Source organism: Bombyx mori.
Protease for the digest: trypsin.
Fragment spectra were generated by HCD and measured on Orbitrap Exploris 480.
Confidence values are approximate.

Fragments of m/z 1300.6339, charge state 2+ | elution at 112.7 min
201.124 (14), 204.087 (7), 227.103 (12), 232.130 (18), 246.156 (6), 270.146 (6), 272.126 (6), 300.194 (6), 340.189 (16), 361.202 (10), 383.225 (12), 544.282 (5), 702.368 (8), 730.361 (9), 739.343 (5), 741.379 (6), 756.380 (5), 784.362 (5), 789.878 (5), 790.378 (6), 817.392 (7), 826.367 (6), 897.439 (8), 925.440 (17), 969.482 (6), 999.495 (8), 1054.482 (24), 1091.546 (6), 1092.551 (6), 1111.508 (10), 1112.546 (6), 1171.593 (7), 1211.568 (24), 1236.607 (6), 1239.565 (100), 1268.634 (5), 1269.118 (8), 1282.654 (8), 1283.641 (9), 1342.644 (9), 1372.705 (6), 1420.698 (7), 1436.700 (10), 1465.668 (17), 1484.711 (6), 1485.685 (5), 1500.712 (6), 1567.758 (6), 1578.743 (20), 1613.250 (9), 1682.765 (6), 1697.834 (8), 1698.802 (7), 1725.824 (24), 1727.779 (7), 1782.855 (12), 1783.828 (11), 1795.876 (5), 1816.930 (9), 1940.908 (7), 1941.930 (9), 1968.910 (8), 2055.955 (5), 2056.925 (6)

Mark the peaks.
y2 +VN	232.130
b7	739.343
b8 +S	826.367
b9 +V	925.440
b10 +E	1054.482
b11 +G	1111.508
b12 +Q	1239.565
b14 +PE	1465.668
b15 +L	1578.743
b15^2	789.878
b16 +F	1725.824
b17 +G	1782.855
b18 +W	1968.910
b19 +S	2055.955
a12	1211.568
int. SI	201.124
int. PE	227.103
int. SIV	300.194
int. PEL	340.189
int. PELFG	544.282
int. PELFGW	730.361
b15^2+i	790.378

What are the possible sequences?
RAYSSSSSVEGQPELFGWSISIVN [firm, 99%]

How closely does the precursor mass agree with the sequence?
The calculated m/z is 1300.6350, so the error is -0.8 ppm.